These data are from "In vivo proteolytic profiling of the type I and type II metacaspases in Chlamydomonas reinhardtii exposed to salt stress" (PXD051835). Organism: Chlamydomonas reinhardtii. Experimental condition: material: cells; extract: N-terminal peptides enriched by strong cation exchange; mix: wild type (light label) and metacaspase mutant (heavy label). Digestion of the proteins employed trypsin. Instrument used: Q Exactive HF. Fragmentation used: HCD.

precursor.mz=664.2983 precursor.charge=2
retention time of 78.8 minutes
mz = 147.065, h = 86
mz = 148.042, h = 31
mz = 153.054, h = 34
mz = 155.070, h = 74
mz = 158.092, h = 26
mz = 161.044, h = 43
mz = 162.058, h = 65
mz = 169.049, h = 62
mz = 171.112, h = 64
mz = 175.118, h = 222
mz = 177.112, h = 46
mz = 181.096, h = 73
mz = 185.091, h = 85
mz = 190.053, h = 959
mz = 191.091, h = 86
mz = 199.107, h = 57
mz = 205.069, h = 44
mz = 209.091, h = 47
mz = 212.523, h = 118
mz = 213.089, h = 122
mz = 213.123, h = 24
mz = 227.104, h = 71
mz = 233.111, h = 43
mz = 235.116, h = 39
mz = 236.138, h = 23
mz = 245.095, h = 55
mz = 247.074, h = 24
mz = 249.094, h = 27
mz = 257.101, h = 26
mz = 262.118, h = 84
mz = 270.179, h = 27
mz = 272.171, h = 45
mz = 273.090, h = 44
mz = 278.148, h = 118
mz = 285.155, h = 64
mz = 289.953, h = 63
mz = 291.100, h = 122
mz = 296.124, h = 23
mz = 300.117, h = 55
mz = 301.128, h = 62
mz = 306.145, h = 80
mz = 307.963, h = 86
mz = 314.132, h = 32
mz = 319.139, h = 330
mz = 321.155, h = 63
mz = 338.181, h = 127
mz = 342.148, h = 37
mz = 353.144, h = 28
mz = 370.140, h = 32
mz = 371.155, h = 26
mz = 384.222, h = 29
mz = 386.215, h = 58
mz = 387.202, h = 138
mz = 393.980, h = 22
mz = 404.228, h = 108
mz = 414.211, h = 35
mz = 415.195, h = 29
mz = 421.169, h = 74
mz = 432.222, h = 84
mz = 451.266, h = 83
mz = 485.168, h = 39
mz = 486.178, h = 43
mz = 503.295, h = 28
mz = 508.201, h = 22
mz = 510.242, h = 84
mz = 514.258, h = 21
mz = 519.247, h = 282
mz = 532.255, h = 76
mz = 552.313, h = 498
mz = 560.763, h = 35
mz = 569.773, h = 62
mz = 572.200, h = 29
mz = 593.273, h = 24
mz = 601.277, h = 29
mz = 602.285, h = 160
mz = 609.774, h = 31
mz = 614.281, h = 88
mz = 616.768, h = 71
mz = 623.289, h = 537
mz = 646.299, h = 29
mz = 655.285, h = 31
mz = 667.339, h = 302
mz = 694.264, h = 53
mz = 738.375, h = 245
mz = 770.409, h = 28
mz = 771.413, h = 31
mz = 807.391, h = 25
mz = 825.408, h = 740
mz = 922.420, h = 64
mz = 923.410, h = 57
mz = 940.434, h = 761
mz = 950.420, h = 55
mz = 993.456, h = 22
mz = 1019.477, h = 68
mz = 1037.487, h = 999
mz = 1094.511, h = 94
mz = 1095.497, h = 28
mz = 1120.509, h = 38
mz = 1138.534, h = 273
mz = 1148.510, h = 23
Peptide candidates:
1. [+42.0106]-M[+15.9949]TPDSADTLYR [very strong, 99%]
Modifications: acetylation on the N-terminus and oxidation on M1
Elemental formula: C55H86N14O22S
Mass error: +4.4 ppm
Matched intensity: 62%
Bonds covered: 10 of 10
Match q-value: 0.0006
Protein: START domain-containing protein (CHLRE_10g430300v5, A8IBG7)
Organism: Chlamydomonas reinhardtii
Order not fixed by the main ion series: none
Peak labels:
* 158.092 = y1-NH3
* 162.058 = a1
* 171.112 = int(TP-CO)
* 175.118 = y1
* 181.096 = int(TP-H2O)
* 190.053 = b1
* 199.107 = int(TP)
* 227.104 = b2-CH4SO
* 273.090 = b2-H2O
* 291.100 = b2
* 296.124 = int(TPD-H2O)
* 300.117 = int(PDS)
* 314.132 = int(TPD)
* 321.155 = y2-NH3
* 338.181 = y2
* 370.140 = b3-H2O
* 371.155 = int(PDSA)
* 451.266 = y3
* 485.168 = b4-H2O
* 486.178 = int(PDSAD)
* 510.242 = y9-H2O 2+
* 519.247 = y9 2+
* 552.313 = y4
* 560.763 = y10-H2O 2+
* 569.773 = y10 2+
* 572.200 = b5-H2O
* 655.285 = precursor-H2O 2+
* 667.339 = y5
* 738.375 = y6
* 807.391 = y7-H2O
* 825.408 = y7
* 922.420 = y8-H2O
* 923.410 = y8-NH3
* 940.434 = y8
* 1019.477 = y9-H2O
* 1037.487 = y9
* 1138.534 = y10